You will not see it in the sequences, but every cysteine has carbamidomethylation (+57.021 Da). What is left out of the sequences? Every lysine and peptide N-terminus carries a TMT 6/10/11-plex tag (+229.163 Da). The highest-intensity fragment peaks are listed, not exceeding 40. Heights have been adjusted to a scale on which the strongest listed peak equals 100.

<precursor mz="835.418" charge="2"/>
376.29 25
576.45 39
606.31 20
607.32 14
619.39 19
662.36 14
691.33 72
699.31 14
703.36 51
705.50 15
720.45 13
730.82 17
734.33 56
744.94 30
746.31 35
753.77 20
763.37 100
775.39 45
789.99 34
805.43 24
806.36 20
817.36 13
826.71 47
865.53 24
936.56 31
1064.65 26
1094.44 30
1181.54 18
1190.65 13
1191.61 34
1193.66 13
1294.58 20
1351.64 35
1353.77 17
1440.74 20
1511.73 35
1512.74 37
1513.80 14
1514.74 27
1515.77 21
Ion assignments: [(376.29, "y1"), (576.45, "y3"), (705.50, "y4"), (865.53, "y5"), (936.56, "y6"), (1064.65, "y7"), (1193.66, "y8"), (1353.77, "y9"), (606.31, "b3"), (734.33, "b4"), (805.43, "b5"), (1094.44, "b7"), (1181.54, "b8"), (1294.58, "b9"), (826.71, "precursor-H2O²⁺")]
Proposed peptide: SCEQACESLK
Assignment confidence: 99%
Elemental formula: C62[13C]8H118N16[15N]2O24S2; Calculated monoisotopic mass: 1668.8217 Da; Cleavages seen: 9 of 9; Precursor neutral mass: 1668.821 Da; Order not shown by the fragments: none

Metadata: The specimen is from Homo sapiens. Sample conditions: run type: fraction series; strain: Jurkat; material: cells; health: T-cell acute lymphoblastic leukemia cell line; time: 4 hours; tmt channels: vehicle (DMSO) x3, ALV1 1 µM, ALV2 1 µM; fraction: 22. The proteins had been digested by trypsin. The mass spectrometer used was Orbitrap Fusion Lumos, with CID as the fragmentation method. Fragment masses are of low resolution, good to about 0.5 m/z.